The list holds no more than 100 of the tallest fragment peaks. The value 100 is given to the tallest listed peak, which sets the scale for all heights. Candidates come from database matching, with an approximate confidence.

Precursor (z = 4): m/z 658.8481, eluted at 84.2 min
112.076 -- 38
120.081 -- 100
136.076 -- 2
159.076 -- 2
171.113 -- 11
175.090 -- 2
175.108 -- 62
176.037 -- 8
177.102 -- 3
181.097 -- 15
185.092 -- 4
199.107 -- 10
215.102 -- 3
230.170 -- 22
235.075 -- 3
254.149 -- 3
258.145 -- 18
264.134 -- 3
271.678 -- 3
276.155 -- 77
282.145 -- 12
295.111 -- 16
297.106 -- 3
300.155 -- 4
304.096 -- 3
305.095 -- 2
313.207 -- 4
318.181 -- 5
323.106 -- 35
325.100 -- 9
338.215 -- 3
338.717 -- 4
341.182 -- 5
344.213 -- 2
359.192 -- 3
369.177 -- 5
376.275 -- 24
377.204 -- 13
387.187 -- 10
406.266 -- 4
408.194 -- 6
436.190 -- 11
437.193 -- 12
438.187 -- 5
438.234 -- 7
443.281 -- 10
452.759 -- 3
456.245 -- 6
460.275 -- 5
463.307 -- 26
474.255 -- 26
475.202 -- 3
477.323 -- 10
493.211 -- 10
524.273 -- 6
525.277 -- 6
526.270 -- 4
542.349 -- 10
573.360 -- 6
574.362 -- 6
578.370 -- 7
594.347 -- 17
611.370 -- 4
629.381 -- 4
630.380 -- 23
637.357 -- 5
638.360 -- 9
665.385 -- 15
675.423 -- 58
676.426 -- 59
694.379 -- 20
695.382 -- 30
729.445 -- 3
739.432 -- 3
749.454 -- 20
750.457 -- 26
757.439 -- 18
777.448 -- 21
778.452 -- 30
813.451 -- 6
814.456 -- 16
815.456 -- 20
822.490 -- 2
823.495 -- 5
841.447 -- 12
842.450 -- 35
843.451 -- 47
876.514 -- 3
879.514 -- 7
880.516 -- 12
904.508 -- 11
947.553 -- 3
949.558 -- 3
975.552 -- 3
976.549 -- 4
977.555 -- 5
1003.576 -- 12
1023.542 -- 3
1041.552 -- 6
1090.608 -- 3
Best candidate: (tmt)-NVVSQFVSSM(ox)SASADVLAMSK(tmt) [almost certain]
PTMs: a TMT 6/10/11-plex tag on the N-terminus, oxidation on M10 and a TMT 6/10/11-plex tag on K21
Mass error: -0.8 ppm
Bond coverage: 12 of 20
Stretches of unproven order: S9-L17
Peak annotations:
y1 376.275
y2 463.307
y3 594.347
y4 665.385
b1 344.213
b2 443.281
b3 542.349
b4 629.381
b5 757.439
b6 904.508
b7 1003.576
b8 1090.608
b4-H2O 611.370
b5-H2O 739.432
a5 729.445
a6 876.514
immonium F 120.081
whole tag 230.170

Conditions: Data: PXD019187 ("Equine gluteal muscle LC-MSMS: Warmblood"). This one is from Equus caballus. Experimental condition: strain: Warmblood; material: gluteus medius muscle; mixed groups: myofibrillar myopathy and control horses in one TMT10 set; extract: RIPA buffer protein extract, tryptic peptides. The protease used was trypsin. Tandem mass spectra were obtained on Q Exactive HF.